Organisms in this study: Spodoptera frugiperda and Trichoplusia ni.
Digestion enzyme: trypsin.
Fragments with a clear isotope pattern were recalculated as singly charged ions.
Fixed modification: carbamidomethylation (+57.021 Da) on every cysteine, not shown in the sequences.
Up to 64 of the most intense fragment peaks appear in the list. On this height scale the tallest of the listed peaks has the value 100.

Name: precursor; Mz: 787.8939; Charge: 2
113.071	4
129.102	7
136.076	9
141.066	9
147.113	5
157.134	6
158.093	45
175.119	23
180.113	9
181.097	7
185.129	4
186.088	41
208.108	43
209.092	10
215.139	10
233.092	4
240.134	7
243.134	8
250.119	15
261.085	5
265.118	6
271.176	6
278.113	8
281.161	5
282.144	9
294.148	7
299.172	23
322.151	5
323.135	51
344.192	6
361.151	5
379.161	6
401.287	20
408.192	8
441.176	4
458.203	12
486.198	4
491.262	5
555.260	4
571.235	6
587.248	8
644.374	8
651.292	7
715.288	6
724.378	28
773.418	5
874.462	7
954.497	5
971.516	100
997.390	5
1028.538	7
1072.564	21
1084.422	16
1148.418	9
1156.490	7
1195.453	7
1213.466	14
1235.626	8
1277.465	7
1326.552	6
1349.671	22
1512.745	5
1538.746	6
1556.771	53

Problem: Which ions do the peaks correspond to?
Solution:
175.119  y1
401.287  y3
644.374  y5
773.418  y6
874.462  y7
971.516  y8
1072.564  y9
1235.626  y10
1349.671  y11
158.093  y1-17
271.176  y2-17
954.497  y8-17
208.108  b2-18
209.092  b2-17
322.151  b3-18
323.135  b3-17
486.198  b4-17
587.248  b5-17
1156.490  b10-18
250.119  internal-NY-28
265.118  internal-YT
278.113  internal-NY
361.151  internal-NYT-18
379.161  internal-NYT
571.235  internal-PTEQD
136.076  immonium Y

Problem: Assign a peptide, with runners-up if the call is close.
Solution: QPNYTPTEQDILR (confidence 99%)

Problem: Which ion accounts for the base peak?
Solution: Identity of m/z 971.516: y8 - the last 8 residues (PTEQDILR), charge 1+.

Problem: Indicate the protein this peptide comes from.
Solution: Guanine nucleotide-binding protein G(s) subunit alpha (LOC118277347, A0A9R0DS87, Spodoptera frugiperda), residues 172 to 184; the same sequence is also encoded elsewhere (other genes: 2).

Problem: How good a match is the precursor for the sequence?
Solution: The calculated value is m/z 787.8941, and the resulting error is -0.2 ppm.

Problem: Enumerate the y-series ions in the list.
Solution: y1, y3, y5, y6, y7, y8, y9, y10 and y11.